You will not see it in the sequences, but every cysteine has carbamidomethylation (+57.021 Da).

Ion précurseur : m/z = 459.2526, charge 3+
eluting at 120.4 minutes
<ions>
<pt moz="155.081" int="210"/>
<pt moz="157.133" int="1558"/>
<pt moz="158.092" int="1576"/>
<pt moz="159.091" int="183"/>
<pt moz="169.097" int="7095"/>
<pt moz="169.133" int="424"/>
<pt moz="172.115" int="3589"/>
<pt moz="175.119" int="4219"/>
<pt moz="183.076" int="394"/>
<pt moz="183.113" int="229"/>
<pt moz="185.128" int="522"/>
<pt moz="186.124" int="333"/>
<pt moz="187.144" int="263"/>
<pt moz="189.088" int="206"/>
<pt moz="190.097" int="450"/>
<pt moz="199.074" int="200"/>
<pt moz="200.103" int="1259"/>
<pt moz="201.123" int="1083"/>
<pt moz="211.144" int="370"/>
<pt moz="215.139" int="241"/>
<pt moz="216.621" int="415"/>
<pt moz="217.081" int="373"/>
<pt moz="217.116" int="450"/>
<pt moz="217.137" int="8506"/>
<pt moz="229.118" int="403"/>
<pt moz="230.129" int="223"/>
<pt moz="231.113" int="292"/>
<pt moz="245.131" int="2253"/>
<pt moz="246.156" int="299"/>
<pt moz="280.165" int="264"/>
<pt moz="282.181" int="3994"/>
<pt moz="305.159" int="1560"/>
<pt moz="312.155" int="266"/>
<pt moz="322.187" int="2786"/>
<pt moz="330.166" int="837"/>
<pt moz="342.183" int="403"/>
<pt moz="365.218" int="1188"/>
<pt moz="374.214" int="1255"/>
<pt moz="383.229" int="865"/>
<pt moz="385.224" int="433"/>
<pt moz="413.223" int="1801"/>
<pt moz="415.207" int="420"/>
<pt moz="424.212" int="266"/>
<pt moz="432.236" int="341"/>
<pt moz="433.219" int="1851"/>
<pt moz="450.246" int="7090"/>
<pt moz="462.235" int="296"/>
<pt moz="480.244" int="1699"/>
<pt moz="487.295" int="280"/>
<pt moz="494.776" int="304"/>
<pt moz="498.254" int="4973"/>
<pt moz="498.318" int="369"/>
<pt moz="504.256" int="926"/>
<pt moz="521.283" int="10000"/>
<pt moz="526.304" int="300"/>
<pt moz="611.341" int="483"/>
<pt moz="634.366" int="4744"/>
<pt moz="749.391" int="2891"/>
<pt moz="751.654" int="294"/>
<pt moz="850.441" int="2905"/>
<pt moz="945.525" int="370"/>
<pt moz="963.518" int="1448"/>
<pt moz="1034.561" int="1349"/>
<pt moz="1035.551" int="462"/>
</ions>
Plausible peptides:
1) MLPALTDLAQFR | secure, 99%
Modifications: none | Calculated mass: 1374.7330 Da | Share of listed intensity explained: 85% | Backbone bonds with an ion: 10 of 11 | From protein: Nicotinate-nucleotide--dimethylbenzimidazole phosphoribosyltransferase (cobT, Q5LTJ1) | Position in protein: 1-12 | Protein's organism: Ruegeria pomeroyi | Residues the ladder does not order: M1-L2
Interpreted peaks: 157.133 is AL-CO internal | 158.092 is y(1)-NH3+ | 169.097 is PA internal | 175.119 is y(1)+ | 185.128 is AL internal | 187.144 is LT-CO internal | 189.088 is TD-CO internal | 200.103 is AQ internal | 201.123 is DL-CO internal | 211.144 is LP internal | 215.139 is LT internal | 217.081 is TD internal | 217.116 is y(3)-NH3++ | 217.137 is a(2)+ | 229.118 is DL internal | 245.131 is b(2)+ | 282.181 is LPA internal | 305.159 is y(2)-NH3+ | 312.155 is LTD-H2O internal | 322.187 is y(2)+ | 330.166 is LTD internal | 342.183 is b(3)+ | 383.229 is PALT internal | 385.224 is a(4)+ | 413.223 is b(4)+ | 432.236 is y(3)-H2O+ | 433.219 is y(3)-NH3+ | 450.246 is y(3)+ | 498.254 is PALTD internal | 504.256 is y(4)-NH3+ | 521.283 is y(4)+ | 526.304 is b(5)+ | 611.341 is PALTDL internal | 634.366 is y(5)+ | 749.391 is y(6)+ | 850.441 is y(7)+ | 963.518 is y(8)+ | 1034.561 is y(9)+

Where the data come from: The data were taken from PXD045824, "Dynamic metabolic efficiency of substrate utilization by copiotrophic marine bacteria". Species listed for the study: Alteromonas macleodii and Ruegeria pomeroyi DSS-3. The sample: strain: DSS-3; material: cells; medium: glucose + acetate. Enzyme used for proteolysis: trypsin. Note that the instrument was Orbitrap Fusion.